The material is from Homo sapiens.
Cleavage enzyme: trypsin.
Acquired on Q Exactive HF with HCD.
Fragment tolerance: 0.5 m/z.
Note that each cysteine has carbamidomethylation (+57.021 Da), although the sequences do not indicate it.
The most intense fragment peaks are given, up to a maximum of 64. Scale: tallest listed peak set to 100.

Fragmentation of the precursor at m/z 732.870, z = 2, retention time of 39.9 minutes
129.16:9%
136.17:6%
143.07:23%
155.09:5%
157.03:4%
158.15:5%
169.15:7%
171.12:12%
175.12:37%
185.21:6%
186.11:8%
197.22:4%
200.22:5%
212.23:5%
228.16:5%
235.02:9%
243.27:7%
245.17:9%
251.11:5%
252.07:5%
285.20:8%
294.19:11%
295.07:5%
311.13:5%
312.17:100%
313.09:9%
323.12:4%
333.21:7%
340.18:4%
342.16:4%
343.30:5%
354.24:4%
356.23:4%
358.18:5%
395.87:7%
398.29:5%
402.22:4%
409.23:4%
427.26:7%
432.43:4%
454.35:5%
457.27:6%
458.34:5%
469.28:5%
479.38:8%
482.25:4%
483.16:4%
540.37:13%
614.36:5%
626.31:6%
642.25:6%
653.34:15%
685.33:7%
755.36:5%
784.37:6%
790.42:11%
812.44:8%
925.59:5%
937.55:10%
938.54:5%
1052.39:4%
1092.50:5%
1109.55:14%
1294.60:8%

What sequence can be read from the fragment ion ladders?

Converting the precursor at m/z 732.870 (2+) to neutral mass gives 1463.725 Da.

In the y series, reading runs from the C-terminus and begins at water plus a proton (19.018):
y1 175.12: +156.10 = R
y2 312.17: +137.05 = H
y3 427.26: +115.09 = D
y4 540.37: +113.11 = L/I
y5 653.34: +112.97 = L/I
y6 790.42: +137.08 = H
y7 937.55: +147.13 = F
y9 1109.55: +172.00 = a mass that would fit A + T, or D + G
y11 1294.60: +185.05 = a mass that would fit A + N, or G + K/Q
Beyond the last y ion, up to the whole peptide (MH+): 170.13 = a mass that would fit A + V, or G + L/I

b series, read from the N-terminus, beginning at a proton (1.007):
b2 171.12: +170.11 = a mass that would fit A + V, or G + L/I
b3 228.16: +57.04 = G
b4 356.23: +128.07 = K/Q
b? 812.44: +456.21 = a gap that this step does not resolve
b? 925.59: +113.15 = L/I

Reading, N- to C-terminus: <170.11>G(K/Q)<172.00>FHLLDHR (unresolved stretches are given as masses). I and L are not distinguished.

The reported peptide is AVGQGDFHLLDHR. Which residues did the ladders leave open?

170.11 Da is AV, whose residues add up to 170.106.
172.00 Da is GD, whose residues add up to 172.048.
Its calculated mass is 1463.727 Da, and the precursor gives 1463.725.

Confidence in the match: near certain, 99%
Annotated peaks: 143.07 (a(2)) | 157.03 (y(1)-H2O) | 158.15 (y(1)-NH3) | 171.12 (b(2)) | 175.12 (y(1)) | 200.22 (a(3)) | 228.16 (b(3)) | 294.19 (y(2)-H2O) | 312.17 (y(2)) | 356.23 (b(4)) | 395.87 (y(6)^2) | 409.23 (y(3)-H2O) | 427.26 (y(3)) | 469.28 (y(7)^2) | 540.37 (y(4)) | 653.34 (y(5)) | 784.37 (a(8)) | 790.42 (y(6)) | 812.44 (b(8)) | 925.59 (b(9)) | 937.55 (y(7)) | 938.54 (y(7) iso1) | 1092.50 (y(9)-NH3) | 1109.55 (y(9)) | 1294.60 (y(11))